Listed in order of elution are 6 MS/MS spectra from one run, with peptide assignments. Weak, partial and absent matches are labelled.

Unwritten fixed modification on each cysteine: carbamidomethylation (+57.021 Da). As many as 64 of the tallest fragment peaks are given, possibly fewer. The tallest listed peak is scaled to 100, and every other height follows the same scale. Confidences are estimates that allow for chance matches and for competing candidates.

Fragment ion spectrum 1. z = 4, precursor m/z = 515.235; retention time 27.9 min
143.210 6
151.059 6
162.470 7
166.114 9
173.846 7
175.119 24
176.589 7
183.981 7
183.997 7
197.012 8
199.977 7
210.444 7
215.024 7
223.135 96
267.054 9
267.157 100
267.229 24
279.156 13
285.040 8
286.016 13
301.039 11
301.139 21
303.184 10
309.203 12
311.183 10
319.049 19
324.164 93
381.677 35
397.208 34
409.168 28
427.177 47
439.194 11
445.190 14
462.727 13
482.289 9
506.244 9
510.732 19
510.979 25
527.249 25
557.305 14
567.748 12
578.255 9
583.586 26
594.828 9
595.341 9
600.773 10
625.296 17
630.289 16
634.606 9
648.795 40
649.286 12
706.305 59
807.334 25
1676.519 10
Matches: {"GPRPGRGDMEQN(+0.98)DSDNRR": 0.98}
Modified residues: deamidation on N12; Elemental formula: C78H128N32O32S; Monoisotopic mass: 2056.9093 Da; From protein: Ras GTPase-activating protein-binding protein 2 (G3bp2, P97379); Position in protein: 306-323; Neutral mass: 2056.911 Da
Identified fragments:
175.119  y1
166.114  y2^2
223.135  y3^2
324.164  y5^2
381.677  y6^2
439.194  y7^2
567.748  y9^2
311.183  b3
397.208  b8^2
462.727  b9^2
527.249  b10^2
648.795  b12^2
706.305  b13^2
807.334  b15^2
510.732  p-H2O^4
510.979  p-NH3^4

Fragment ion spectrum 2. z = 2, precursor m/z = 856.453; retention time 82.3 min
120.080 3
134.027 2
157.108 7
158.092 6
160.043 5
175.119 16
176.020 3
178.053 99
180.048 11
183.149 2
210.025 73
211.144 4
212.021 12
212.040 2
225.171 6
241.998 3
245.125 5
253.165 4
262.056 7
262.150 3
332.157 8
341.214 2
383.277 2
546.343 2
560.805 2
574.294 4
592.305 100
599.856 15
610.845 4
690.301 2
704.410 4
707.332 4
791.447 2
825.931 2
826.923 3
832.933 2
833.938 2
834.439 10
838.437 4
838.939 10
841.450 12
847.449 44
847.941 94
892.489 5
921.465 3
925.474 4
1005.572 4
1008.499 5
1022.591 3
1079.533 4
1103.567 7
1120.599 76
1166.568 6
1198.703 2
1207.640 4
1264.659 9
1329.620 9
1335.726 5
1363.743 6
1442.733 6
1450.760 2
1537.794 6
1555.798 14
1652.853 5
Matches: no peptide assigned
Neutral mass: 1710.891 Da

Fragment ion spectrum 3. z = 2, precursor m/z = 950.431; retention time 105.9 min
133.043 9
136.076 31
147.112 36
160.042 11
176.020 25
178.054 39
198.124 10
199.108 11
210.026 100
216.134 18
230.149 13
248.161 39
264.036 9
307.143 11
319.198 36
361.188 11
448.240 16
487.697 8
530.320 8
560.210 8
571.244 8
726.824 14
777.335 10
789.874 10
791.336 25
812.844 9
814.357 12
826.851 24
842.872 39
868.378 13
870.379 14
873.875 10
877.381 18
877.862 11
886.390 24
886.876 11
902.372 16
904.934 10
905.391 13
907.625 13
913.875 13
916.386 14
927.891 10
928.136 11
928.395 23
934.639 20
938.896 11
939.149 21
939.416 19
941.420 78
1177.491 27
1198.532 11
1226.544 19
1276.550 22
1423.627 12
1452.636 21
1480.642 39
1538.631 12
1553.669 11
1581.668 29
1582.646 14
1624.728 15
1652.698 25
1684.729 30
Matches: {"SKGFGFVCFSSPEEATK with a sodium ion in place of a proton (+21.982 Da) (unlocalised)": 0.90}
Neutral mass: 1898.847 Da
Identified fragments:
147.112  y1
248.161  y2
319.198  y3
448.240  y4
870.379  y8
1177.491  y10
1276.550  y11
1423.627  y12
1480.642  y13
814.357  y14^2
1684.729  y15
842.872  y15^2
216.134  b2
1452.636  b13
726.824  b13^2
1581.668  b14
791.336  b14^2
1652.698  b15
826.851  b15^2
877.381  b16^2
230.149  y2-H2O
198.124  b2-H2O
199.108  b2-NH3
868.378  b16-H2O^2
1553.669  a14
941.420  p-H2O^2
133.043  imm C(cam)

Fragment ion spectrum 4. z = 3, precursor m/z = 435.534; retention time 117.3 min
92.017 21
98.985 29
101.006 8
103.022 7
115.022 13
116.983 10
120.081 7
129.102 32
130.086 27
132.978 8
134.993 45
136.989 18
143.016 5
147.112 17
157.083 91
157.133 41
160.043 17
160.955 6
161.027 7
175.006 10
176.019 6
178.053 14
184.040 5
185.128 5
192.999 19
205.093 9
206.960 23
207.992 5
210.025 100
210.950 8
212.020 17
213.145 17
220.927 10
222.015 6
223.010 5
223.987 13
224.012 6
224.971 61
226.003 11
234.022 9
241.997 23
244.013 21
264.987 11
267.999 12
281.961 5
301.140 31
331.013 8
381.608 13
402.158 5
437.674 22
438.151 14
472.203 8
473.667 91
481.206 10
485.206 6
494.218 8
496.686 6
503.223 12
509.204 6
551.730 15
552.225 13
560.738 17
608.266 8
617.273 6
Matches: {"ALDTMNFDVIK and a calcium ion in place of two protons (+37.947 Da), position not fixed by the fragments": 0.40, "other": 0.60}
Neutral mass: 1303.580 Da
Identified fragments:
147.112  y1
503.223  y8^2
560.738  y9^2
617.273  y10^2
185.128  b2
129.102  y1-H2O
130.086  y1-NH3
494.218  y8-H2O^2
551.730  y9-H2O^2
552.225  y9-NH3^2
608.266  y10-H2O^2
157.133  a2
120.081  imm F

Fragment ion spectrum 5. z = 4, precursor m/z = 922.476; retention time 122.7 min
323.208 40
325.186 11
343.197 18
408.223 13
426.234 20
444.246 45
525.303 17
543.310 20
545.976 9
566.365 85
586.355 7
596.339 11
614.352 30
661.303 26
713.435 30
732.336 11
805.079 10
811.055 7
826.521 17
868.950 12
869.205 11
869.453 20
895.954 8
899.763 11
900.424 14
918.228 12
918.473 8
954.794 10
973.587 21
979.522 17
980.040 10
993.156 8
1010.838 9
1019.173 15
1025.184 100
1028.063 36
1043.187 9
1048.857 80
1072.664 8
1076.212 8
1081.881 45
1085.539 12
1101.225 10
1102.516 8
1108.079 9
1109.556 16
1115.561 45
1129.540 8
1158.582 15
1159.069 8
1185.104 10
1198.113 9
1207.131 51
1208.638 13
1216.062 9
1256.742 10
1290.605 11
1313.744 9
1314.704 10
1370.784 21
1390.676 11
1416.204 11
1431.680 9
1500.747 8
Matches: {"VDKTVAPSTCSKPTCPPPELLGGPSVFIFPPKPK + a potassium ion in place of a proton (+37.956 Da) (site open)": 0.90}
Neutral mass: 3685.875 Da
Identified fragments:
566.365  y5
713.435  y6
826.521  y7
973.587  y8
1072.664  y9
1256.742  y11
1313.744  y12
1370.784  y13
979.522  y18^2
1028.063  y19^2
1108.079  y20^2
1158.582  y21^2
1207.131  y22^2
805.079  y22^3
1314.704  y24^2
1025.184  y28^3
1048.857  y29^3
1081.881  y30^3
1115.561  y31^3
868.950  y32^4
343.197  b3
444.246  b4
543.310  b5
614.352  b6
1102.516  b20^2
1159.069  b21^2
1216.062  b23^2
811.055  b23^3
1198.113  y22-H2O^2
325.186  b3-H2O
426.234  b4-H2O
525.303  b5-H2O
596.339  b6-H2O
1129.540  b11-NH3
586.355  a6
918.228  p-NH3^4
323.208  int. PPK
661.303  int. PSTCSK
869.205  y32^4 13C
869.453  y32^4 13C2
918.473  p-NH3^4 13C

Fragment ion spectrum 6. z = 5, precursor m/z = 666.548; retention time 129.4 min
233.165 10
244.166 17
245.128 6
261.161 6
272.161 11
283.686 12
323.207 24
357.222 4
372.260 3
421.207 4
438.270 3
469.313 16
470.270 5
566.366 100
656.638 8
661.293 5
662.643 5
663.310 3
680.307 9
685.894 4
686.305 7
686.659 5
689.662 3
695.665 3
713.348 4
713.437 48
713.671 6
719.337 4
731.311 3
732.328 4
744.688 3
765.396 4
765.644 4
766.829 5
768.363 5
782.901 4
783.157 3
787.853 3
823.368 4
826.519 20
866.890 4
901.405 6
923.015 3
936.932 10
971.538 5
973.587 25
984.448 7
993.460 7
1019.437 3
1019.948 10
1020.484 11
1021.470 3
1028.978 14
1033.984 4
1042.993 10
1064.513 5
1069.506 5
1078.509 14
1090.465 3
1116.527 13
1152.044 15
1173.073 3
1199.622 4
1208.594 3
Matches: {"TVAPSTCSKPTCPPPELLGGPSVFIFPPKPK with a sodium ion in place of a proton (+21.982 Da); the site is not settled": 0.40, "other": 0.60}
Neutral mass: 3327.704 Da
Identified fragments:
244.166  y2
372.260  y3
469.313  y4
566.366  y5
283.686  y5^2
713.437  y6
357.222  y6^2
826.519  y7
973.587  y8
685.894  y13^2
923.015  y17^2
971.538  y18^2
272.161  b3
866.890  b16^2
233.165  int. FI-CO
245.128  int. FP
261.161  int. FI
323.207  int. PPK
661.293  int. PSTCSK

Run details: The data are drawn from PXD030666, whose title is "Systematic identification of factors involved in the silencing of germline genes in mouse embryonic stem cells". The sample originates from Mus musculus. Sample details: material: embryonic stem cells; genotype: Usp7 knockout; treatment: anti-USP7 immunoprecipitation; extract: USP7 immunoprecipitate. Protein cleavage by trypsin. Which instrument? Q Exactive Plus.